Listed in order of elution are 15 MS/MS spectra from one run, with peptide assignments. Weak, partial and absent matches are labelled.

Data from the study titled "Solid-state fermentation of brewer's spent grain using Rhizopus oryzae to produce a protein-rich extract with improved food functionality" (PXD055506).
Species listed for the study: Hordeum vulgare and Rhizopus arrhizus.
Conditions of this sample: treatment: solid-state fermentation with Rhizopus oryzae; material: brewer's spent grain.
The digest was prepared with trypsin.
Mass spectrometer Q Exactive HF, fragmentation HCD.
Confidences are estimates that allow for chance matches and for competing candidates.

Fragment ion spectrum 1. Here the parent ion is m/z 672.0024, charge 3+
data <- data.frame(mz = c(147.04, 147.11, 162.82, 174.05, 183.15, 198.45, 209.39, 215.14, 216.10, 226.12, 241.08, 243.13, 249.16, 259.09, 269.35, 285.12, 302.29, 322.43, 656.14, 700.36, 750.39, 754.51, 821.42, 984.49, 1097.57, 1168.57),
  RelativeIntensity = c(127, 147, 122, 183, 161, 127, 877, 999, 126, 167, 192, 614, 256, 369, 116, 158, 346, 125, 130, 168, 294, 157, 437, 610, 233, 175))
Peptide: IEEELGSSAIYAGENFRK at M+1, 0.90
Modified residues: none | Backbone bonds with an ion: 6 of 17
Fragment assignments:
ion	m/z
a2	215.14
b2	243.13
y8	984.49
y7	821.42
internal-EE	259.09
y6	750.39
y9	1097.57
internal-EE-18	241.08
y1	147.11

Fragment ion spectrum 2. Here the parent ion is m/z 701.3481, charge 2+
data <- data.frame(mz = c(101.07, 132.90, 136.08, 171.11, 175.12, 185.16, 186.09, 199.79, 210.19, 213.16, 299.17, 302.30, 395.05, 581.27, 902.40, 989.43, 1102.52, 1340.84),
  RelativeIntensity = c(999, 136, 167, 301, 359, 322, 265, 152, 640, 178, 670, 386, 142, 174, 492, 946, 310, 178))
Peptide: LGQLSGTYSFGDR at M+1, 0.99
Modified residues: none | Backbone bonds with an ion: 6 of 12
Fragment assignments:
ion	m/z
immonium Q	101.07
y9	989.43
b3	299.17
y8	902.40
y1	175.12
y10	1102.52
b2	171.11
internal-GQ	186.09
y5	581.27
immonium Y	136.08

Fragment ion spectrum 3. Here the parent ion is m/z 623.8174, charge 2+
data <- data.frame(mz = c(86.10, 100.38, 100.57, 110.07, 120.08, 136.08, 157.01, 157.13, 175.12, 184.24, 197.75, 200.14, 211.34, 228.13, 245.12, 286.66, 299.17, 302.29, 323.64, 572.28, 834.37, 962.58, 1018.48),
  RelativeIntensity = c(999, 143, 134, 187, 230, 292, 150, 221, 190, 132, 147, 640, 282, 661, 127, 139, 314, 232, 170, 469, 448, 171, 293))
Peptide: NLALFDGPENR at M+1, 0.50; alternatively NLAIFDGPENR at M+1, 0.50
Mass alone cannot separate the I and L versions.
Fragment assignments (best match):
ion	m/z
immonium L/I	86.10
b2	228.13
a2	200.14
y5	572.28
y7	834.37
b3	299.17
y9	1018.48
immonium F	120.08
y1	175.12

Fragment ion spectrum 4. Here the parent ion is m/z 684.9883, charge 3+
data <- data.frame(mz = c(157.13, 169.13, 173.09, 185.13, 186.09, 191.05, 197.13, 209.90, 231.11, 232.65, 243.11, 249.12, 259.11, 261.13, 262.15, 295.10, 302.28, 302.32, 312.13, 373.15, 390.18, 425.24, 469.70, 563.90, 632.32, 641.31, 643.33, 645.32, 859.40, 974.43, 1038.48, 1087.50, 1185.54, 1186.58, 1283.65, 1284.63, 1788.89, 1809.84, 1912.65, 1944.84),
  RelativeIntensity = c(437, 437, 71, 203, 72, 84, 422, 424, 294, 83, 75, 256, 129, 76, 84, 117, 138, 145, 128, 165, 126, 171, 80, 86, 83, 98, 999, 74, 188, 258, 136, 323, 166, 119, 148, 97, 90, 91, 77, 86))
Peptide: EFNQSYPVIDTDPHFSR at M+1, 0.90
Modified residues: none | Backbone bonds with an ion: 7 of 16
Fragment assignments:
ion	m/z
y5	643.33
y9	1087.50
y8	974.43
a2	249.12
y7	859.40
internal-PVID	425.24
b3-18	373.15
y11	1283.65
b2-18	259.11
internal-FNQ	390.18
y10	1186.58
y2	262.15

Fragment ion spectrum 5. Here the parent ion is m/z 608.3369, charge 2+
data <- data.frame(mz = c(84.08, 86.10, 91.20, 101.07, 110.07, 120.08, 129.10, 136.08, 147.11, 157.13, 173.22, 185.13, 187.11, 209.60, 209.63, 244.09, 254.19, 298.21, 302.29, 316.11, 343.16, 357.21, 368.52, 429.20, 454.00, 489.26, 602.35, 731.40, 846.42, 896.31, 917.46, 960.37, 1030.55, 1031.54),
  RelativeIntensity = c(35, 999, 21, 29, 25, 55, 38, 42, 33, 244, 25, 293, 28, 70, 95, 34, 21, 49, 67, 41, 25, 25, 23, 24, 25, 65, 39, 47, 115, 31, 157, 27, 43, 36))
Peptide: LAIADEIDQVK at M+1, 0.99
Modified residues: none | Backbone bonds with an ion: 7 of 10
Fragment assignments:
ion	m/z
immonium L/I	86.10
b2	185.13
a2	157.13
y8	917.46
y7	846.42
y4	489.26
b3	298.21
y6	731.40
y9	1030.55
internal-ADE	316.11
y5	602.35
y1-18	129.10
immonium K-17	84.08
internal-DQ	244.09
y1	147.11
immonium Q	101.07
internal-DQV	343.16
y3-17	357.21
internal-IADE	429.20

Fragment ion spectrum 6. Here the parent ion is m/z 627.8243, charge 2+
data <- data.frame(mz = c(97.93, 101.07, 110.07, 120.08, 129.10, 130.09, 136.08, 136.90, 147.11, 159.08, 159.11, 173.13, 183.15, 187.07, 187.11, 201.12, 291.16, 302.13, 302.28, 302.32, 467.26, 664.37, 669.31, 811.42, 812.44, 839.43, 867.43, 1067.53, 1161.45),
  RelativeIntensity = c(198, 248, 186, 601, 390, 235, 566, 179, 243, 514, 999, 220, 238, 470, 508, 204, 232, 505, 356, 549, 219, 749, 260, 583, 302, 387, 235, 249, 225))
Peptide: SVDLGISGFSSGK at M+1, 0.99
Modified residues: none | Backbone bonds with an ion: 6 of 12
Fragment assignments:
ion	m/z
a2	159.11
immonium F	120.08
b2	187.11
b3	302.13
y1-18	129.10
y9	839.43
y7	669.31
y11	1067.53
y1	147.11
y1-17	130.09
y3	291.16

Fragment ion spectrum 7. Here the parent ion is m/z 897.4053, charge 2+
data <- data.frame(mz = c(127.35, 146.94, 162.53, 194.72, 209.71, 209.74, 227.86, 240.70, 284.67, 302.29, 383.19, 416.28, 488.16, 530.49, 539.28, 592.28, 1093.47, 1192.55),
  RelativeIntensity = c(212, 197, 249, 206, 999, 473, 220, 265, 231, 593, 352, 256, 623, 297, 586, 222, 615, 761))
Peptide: DDQEIVGEQDVNFER at M+1, 0.60; alternatively none of these, 0.40
Fragment assignments:
ion	m/z
y10	1192.55
b4	488.16
y9	1093.47

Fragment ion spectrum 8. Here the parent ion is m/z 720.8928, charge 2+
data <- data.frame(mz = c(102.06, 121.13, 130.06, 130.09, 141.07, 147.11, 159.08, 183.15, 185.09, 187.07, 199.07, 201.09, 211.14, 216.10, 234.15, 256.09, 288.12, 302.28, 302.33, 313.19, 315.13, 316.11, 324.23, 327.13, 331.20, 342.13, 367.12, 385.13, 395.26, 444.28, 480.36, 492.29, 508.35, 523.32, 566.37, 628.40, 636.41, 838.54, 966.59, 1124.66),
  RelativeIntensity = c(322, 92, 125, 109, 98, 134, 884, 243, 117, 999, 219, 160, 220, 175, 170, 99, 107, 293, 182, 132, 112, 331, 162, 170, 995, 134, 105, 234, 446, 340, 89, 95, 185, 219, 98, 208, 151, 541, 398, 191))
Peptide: DAESAGAPILALPSK at M+1, 0.99
Modified residues: none | Backbone bonds with an ion: 9 of 14 | Protein's organism: Rhizopus oryzae
Fragment assignments:
ion	m/z
b2	187.07
y3	331.20
a2	159.08
y8	838.54
internal-APIL	395.26
y10	966.59
y4	444.28
b3	316.11
immonium E	102.06
internal-PI-28	183.15
b4-18	385.13
internal-PI	211.14
y6	628.40
y12	1124.66
internal-PILAL	508.35
internal-SAG	216.10
y2	234.15
internal-PIL	324.23
internal-AE	201.09
y1	147.11
y3-18	313.19
internal-PS	185.09
y1-17	130.09
a3	288.12

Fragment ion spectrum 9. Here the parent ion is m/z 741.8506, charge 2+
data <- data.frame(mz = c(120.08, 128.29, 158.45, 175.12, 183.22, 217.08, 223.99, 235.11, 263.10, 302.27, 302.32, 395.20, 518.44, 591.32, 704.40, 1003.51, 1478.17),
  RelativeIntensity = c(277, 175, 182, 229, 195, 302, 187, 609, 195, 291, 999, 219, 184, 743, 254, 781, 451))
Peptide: DFDTPSDIPVYGR at M+1, 0.99
Modified residues: none | Backbone bonds with an ion: 6 of 12
Fragment assignments:
ion	m/z
y9	1003.51
y5	591.32
a2	235.11
internal-DT	217.08
immonium F	120.08
y6	704.40
y1	175.12
y3	395.20
b2	263.10

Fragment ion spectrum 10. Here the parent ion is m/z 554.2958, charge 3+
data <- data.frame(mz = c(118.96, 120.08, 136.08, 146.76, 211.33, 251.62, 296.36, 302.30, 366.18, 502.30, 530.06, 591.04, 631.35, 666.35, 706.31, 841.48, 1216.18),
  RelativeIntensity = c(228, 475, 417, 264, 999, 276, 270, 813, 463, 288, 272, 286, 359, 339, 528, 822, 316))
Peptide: HDLPDQLPLEDVIR at M+1, 0.90
Modified residues: none | Backbone bonds with an ion: 5 of 13
Fragment assignments:
ion	m/z
y7	841.48
b6	706.31
b3	366.18
y5	631.35
y4	502.30

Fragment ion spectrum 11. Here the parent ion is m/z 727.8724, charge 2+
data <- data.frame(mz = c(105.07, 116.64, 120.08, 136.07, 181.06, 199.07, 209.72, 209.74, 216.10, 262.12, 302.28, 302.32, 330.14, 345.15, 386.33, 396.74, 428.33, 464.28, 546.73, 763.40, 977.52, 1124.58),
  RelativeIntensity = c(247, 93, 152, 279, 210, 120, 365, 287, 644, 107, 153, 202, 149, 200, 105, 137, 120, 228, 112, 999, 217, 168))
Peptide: SQNFTIPSDGLFK at M+1, 0.90
Modified residues: none | Backbone bonds with an ion: 5 of 12 | Protein's organism: Rhizopus oryzae
Fragment assignments:
ion	m/z
y7	763.40
b2	216.10
y4	464.28
y9	977.52
y10	1124.58
immonium F	120.08
b3	330.14
b2-17	199.07
internal-NF	262.12

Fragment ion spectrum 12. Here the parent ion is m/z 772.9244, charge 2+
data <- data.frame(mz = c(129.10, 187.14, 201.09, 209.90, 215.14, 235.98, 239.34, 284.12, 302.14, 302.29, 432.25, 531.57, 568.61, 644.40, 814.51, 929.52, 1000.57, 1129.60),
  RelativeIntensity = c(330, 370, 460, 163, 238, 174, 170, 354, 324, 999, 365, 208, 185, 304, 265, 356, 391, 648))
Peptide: AETIEADAVLVSIGR at M+1, 0.99
Modified residues: none | Backbone bonds with an ion: 8 of 14
Fragment assignments:
ion	m/z
y11	1129.60
b2	201.09
y10	1000.57
internal-TI-28	187.14
y4	432.25
y9	929.52
b3-18	284.12
b3	302.14
y6	644.40
y8	814.51
internal-TI	215.14

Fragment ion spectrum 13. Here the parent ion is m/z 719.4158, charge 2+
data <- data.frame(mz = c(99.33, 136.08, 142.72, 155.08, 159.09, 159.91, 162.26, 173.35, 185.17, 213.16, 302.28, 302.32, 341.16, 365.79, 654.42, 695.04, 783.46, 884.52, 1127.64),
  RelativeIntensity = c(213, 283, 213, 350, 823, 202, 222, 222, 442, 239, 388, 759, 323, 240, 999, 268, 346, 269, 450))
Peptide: IVPGWTEPIVIGR at M+1, 0.85; alternatively none of these, 0.15
Modified residues: none | Backbone bonds with an ion: 5 of 12 | Protein's organism: Rhizopus oryzae
Fragment assignments:
ion	m/z
y6	654.42
immonium W	159.09
y10	1127.64
a2	185.17
internal-PG	155.08
y7	783.46
internal-PGW	341.16
y8	884.52
b2	213.16

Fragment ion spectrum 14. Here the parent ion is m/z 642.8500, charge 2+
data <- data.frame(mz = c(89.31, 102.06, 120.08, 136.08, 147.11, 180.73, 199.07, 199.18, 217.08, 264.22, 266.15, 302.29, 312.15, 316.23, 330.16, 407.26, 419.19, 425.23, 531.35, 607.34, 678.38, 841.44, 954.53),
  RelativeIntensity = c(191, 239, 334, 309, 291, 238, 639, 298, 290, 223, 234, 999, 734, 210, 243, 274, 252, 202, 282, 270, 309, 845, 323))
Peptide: ESLIYAAEFLK at M+1, 0.99
Modified residues: none | Backbone bonds with an ion: 7 of 10 | Protein's organism: Rhizopus oryzae
Fragment assignments:
ion	m/z
y7	841.44
b3-18	312.15
b2-18	199.07
immonium F	120.08
y8	954.53
y6	678.38
immonium Y	136.08
y1	147.11
b2	217.08
y3	407.26
y5	607.34
internal-AAEF	419.19
b3	330.16
a1	102.06
b4-18	425.23

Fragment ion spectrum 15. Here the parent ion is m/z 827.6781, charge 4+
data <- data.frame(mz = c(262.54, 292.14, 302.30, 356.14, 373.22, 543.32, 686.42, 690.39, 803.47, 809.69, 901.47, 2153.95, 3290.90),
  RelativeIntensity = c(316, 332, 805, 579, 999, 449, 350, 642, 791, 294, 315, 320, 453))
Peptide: M(+15.99)HAPPKPDVPVITVNDLQEADGYLFGIPTR at M+1, 0.60; alternatively none of these, 0.40
Fragment assignments:
ion	m/z
y3	373.22
y7	803.47
y6	690.39
b3	356.14
y5	543.32
b3-64	292.14